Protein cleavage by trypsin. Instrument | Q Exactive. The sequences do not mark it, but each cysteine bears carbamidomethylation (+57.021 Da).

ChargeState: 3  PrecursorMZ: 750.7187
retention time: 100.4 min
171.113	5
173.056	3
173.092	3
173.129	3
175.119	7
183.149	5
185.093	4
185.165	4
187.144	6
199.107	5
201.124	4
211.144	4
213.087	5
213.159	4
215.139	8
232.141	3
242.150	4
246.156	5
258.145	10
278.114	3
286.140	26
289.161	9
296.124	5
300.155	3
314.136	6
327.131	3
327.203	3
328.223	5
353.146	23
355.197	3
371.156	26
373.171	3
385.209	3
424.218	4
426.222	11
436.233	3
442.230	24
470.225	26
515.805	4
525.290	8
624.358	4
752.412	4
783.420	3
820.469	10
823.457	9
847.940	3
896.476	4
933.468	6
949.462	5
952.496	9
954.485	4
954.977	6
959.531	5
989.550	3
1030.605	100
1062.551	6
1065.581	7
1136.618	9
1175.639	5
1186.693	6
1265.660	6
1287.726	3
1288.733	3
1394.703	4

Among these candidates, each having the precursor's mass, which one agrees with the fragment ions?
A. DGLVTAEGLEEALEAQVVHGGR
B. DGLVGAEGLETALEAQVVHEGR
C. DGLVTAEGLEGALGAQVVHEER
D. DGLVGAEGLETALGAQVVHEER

A, which is DGLVTAEGLEEALEAQVVHGGR. Matching the b and y ions to the spectrum gives 17 for A, 7 for B, 8 for C and 7 for D.

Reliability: 99%
Peaks accounted for:
| m/z | ion |
|---|---|
| 173.056 | b2 |
| 175.119 | y1 |
| 232.141 | y2 |
| 258.145 | a3 |
| 286.140 | b3 |
| 289.161 | y3 |
| 300.155 | int(EGL) |
| 327.203 | int(QVV) |
| 385.209 | b4 |
| 426.222 | y4 |
| 442.230 | int(LEAQ) |
| 525.290 | y5 |
| 624.358 | y6 |
| 752.412 | y7 |
| 823.457 | y8 |
| 933.468 | y18^2 |
| 952.496 | y9 |
| 1065.581 | y10 |
| 1136.618 | y11 |
| 1265.660 | y12 |
| 1394.703 | y13 |